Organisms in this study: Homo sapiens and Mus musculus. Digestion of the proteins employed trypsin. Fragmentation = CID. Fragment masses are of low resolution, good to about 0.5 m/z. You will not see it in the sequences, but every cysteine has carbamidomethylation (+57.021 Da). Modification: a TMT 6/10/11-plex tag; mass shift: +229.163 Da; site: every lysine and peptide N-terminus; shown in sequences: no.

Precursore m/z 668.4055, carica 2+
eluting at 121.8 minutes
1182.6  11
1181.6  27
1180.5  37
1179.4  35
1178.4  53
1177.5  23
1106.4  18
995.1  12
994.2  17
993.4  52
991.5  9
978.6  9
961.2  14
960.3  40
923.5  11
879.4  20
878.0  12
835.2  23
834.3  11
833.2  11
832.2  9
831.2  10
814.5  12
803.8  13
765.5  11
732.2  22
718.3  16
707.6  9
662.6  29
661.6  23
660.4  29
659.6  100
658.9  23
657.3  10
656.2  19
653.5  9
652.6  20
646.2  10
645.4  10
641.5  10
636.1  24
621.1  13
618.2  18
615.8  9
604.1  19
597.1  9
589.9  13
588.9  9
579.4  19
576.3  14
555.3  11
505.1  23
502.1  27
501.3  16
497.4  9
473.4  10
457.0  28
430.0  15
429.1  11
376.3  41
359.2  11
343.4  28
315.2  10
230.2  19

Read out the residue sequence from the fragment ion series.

Neutral precursor mass: 1334.796 Da, from m/z 668.4055 at charge 2+.

The y ladder begins at 19.018 (water plus a proton) and is read from the C-terminus:
y1 376.3: +357.3 = K(+229.16)
y2 505.1: +128.8 = E
y3 618.2: +113.1 = L/I
y4 732.2: +114.0 = N
y5 879.4: +147.2 = F
y6 993.4: +114.0 = N
Subtracting the last y ion from MH+: 342.4 = L/I with the terminal +229.16

b ladder, starting at 1.007 for a proton, read from the N-terminus:
b2 457.0: +456.0 = tentatively A + R, or L/I + N, or Q + V, after taking off the terminal +229.16, order unknown
b3 604.1: +147.1 = F
b4 718.3: +114.2 = N
b5 831.2: +112.9 = L/I
b6 960.3: +129.1 = E
From the final b ion to the whole peptide (MH+ minus water): 357.5 = K(+229.16)

Spectrum assigned to LNFNLEK (calc. 1334.796 Da). The steps do not tell L from I, so the letters chosen there are not shown by the ladders.

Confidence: secure, 99%
Explained peaks:
a1	315.2
y1	376.3
a2	429.1
b2	457.0
y2	505.1
a3	576.3
b3	604.1
y3	618.2
precursor-H2O(2+)	659.6
b4	718.3
y4	732.2
b5	831.2
y5	879.4
b6	960.3
b6 iso1	961.2
y6	993.4